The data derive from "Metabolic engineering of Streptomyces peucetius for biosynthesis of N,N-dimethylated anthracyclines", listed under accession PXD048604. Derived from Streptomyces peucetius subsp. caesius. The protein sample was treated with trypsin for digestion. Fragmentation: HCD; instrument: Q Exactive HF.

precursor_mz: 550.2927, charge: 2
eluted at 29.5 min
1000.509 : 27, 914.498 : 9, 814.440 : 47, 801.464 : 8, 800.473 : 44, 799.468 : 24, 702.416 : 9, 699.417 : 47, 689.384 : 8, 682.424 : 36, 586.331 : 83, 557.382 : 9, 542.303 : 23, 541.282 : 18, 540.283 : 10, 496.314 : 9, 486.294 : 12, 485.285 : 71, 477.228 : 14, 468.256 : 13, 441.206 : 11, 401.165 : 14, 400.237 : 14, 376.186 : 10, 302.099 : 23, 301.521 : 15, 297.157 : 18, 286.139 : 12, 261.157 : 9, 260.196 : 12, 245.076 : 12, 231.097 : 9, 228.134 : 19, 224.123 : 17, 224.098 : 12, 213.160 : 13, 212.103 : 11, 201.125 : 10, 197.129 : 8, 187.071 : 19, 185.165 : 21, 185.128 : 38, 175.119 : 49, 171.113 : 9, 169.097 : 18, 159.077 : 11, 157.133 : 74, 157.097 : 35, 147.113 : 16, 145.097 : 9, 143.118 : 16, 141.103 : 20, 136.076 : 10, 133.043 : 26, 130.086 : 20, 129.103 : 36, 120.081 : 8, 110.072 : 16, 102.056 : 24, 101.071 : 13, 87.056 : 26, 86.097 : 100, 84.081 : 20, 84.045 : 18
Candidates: {"VGEDITPNVR": "99%"}
Elemental formula: C46H78N14O17; Theoretical neutral mass: 1098.5669 Da; Precursor error: +3.6 ppm; Cleavages seen: 7 of 9; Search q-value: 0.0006; Protein's organism: Streptomyces peucetius; Observed mass: 1098.571 Da
Ions assigned: E-H2O immonium 84.045 | L/I immonium 86.097 | N immonium 87.056 | E immonium 102.056 | a2 129.103 | b2 157.097 | y1 175.119 | b3 286.139 | int(GED) 302.099 | b4 401.165 | y4-NH3 468.256 | y4 485.285 | precursor-H2O++ 541.282 | y5 586.331 | y6 699.417 | y7 814.440 | y9 1000.509